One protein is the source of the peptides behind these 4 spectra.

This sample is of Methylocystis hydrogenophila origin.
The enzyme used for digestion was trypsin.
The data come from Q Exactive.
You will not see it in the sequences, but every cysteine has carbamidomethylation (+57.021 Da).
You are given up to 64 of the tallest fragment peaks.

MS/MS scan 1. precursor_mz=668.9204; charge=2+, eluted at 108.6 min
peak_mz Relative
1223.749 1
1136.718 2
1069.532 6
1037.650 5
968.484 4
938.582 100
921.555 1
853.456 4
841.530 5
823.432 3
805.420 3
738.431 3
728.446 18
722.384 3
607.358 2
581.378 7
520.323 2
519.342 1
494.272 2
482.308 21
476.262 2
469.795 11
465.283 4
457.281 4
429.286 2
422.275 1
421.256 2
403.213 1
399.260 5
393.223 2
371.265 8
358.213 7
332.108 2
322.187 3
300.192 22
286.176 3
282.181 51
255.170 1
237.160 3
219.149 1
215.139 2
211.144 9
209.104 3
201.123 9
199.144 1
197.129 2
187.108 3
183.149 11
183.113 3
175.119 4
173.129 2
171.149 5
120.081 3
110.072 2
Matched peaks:
* 175.119 = y1 +R
* 482.308 = y4 +PPL
* 581.378 = y5 +V
* 728.446 = y6 +F
* 841.530 = y7 +I
* 938.582 = y8 +P
* 469.795 = y8 2+
* 1037.650 = y9 +V
* 1136.718 = y10 +V
* 1223.749 = y11 +S
* 201.123 = b2 +IS
* 300.192 = b3 +V
* 399.260 = b4 +V
* 465.283 = y4-NH3
* 921.555 = y8-NH3
* 183.113 = b2-H2O
* 282.181 = b3-H2O
* 173.129 = a2
* 371.265 = a4
* 171.149 = int(VV-CO)
* 183.149 = int(PI-CO)
* 187.108 = int(SV)
* 197.129 = int(VP)
* 199.144 = int(VV)
* 211.144 = int(PI)
* 286.176 = int(SVV)
* 358.213 = int(PIF)
* 457.281 = int(VPIF)
* 120.081 = immonium F
Proposed sequence: ISVVPIFVPPLR (near certain)

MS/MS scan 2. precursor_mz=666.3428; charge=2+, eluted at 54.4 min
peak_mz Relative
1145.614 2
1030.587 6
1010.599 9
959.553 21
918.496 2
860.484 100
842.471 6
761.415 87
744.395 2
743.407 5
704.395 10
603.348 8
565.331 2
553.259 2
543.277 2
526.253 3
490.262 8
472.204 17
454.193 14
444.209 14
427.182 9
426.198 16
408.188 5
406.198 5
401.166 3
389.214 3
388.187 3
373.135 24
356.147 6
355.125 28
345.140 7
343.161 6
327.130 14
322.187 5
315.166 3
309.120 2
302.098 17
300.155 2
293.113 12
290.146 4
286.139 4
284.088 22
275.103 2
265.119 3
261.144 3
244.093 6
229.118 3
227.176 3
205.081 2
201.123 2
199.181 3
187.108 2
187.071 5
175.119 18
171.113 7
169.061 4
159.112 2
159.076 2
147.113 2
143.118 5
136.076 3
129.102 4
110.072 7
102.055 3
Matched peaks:
* 175.119 = y1 +R
* 290.146 = y2 +D
* 389.214 = y3 +V
* 490.262 = y4 +T
* 603.348 = y5 +L
* 704.395 = y6 +T
* 761.415 = y7 +G
* 860.484 = y8 +V
* 959.553 = y9 +V
* 1030.587 = y10 +A
* 1145.614 = y11 +D
* 187.071 = b2 +EG
* 302.098 = b3 +D
* 373.135 = b4 +A
* 472.204 = b5 +V
* 743.407 = y7-H2O
* 744.395 = y7-NH3
* 842.471 = y8-H2O
* 169.061 = b2-H2O
* 284.088 = b3-H2O
* 355.125 = b4-H2O
* 454.193 = b5-H2O
* 553.259 = b6-H2O
* 102.055 = a1
* 159.076 = a2
* 345.140 = a4
* 444.209 = a5
* 143.118 = int(AV-CO)
* 171.113 = int(AV)
* 201.123 = int(TV)
* 244.093 = int(GDA)
* 286.139 = int(DAV)
* 343.161 = int(GDAV)
Proposed sequence: EGDAVVGTLTVDR (near certain)

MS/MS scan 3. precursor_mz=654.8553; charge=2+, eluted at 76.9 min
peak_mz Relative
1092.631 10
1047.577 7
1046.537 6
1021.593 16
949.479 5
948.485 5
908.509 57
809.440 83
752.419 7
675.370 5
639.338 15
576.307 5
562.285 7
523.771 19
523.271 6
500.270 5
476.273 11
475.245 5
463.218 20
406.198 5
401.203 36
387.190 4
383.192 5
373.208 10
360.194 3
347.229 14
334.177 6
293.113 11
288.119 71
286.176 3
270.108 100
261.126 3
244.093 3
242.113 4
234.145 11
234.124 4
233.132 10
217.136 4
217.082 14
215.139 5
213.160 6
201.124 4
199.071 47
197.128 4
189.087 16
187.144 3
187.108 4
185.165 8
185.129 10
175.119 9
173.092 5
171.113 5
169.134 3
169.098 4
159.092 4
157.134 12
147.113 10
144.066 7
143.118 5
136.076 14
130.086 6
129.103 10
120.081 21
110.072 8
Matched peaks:
* 147.113 = y1 +K
* 234.145 = y2 +S
* 347.229 = y3 +I
* 476.273 = y4 +E
* 639.338 = y5 +Y
* 752.419 = y6 +I
* 809.440 = y7 +G
* 908.509 = y8 +V
* 1021.593 = y9 +L
* 1092.631 = y10 +A
* 217.082 = b2 +DT
* 288.119 = b3 +A
* 401.203 = b4 +L
* 500.270 = b5 +V
* 129.103 = y1-H2O
* 130.086 = y1-NH3
* 199.071 = b2-H2O
* 270.108 = b3-H2O
* 383.192 = b4-H2O
* 189.087 = a2
* 373.208 = a4
* 143.118 = int(GI-CO)
* 157.134 = int(AL-CO)
* 171.113 = int(GI)
* 173.092 = int(TA)
* 185.129 = int(AL)
* 185.165 = int(LV-CO)
* 201.124 = int(IS)
* 213.160 = int(LV)
* 286.176 = int(TAL)
* 293.113 = int(YE)
* 334.177 = int(GIY)
* 406.198 = int(IYE)
* 463.218 = int(GIYE)
* 136.076 = immonium Y
Proposed sequence: DTALVGIYEISK (near certain)

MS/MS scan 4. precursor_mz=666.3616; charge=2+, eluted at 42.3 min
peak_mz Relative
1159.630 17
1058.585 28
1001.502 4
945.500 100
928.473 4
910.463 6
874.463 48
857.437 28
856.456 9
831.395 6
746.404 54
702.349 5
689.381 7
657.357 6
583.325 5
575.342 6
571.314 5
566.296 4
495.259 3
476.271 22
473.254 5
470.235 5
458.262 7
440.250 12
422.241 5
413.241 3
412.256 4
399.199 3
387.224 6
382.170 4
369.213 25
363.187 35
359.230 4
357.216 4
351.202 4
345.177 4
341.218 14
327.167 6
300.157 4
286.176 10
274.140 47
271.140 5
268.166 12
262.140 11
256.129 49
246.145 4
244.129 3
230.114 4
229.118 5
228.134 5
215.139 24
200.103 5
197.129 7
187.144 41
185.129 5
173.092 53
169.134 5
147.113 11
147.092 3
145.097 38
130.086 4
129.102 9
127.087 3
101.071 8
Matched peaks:
* 147.113 = y1 +K
* 262.140 = y2 +D
* 363.187 = y3 +T
* 476.271 = y4 +I
* 575.342 = y5 +V
* 689.381 = y6 +N
* 746.404 = y7 +G
* 874.463 = y8 +Q
* 945.500 = y9 +A
* 473.254 = y9 2+
* 1058.585 = y10 +L
* 1159.630 = y11 +T
* 173.092 = b2 +TA
* 274.140 = b3 +T
* 387.224 = b4 +L
* 458.262 = b5 +A
* 856.456 = b9
* 129.102 = y1-H2O
* 130.086 = y1-NH3
* 244.129 = y2-H2O
* 345.177 = y3-H2O
* 857.437 = y8-NH3
* 928.473 = y9-NH3
* 571.314 = y11-H2O 2+
* 256.129 = b3-H2O
* 369.213 = b4-H2O
* 440.250 = b5-H2O
* 145.097 = a2
* 246.145 = a3
* 359.230 = a4
* 657.357 = precursor-H2O 2+
* 185.129 = int(LA)
* 187.144 = int(TL-CO)
* 197.129 = int(TL-H2O)
* 200.103 = int(AQ)
* 215.139 = int(TL)
* 268.166 = int(ATL-H2O)
* 271.140 = int(GNV)
* 286.176 = int(ATL)
* 357.216 = int(ATLA)
* 399.199 = int(QGNV)
* 101.071 = immonium Q
Proposed sequence: TATLAQGNVITDK (near certain)

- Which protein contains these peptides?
  Nif-specific regulatory protein (nifA, A0ABX6EJ09, Methylocystis rosea).

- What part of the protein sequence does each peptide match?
  DTALVGIYEISK (21-32), EGDAVVGTLTVDR (142-154), ISVVPIFVPPLR (382-393), TATLAQGNVITDK (447-459).

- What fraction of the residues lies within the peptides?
  9% coverage, from 50 of 580 residues.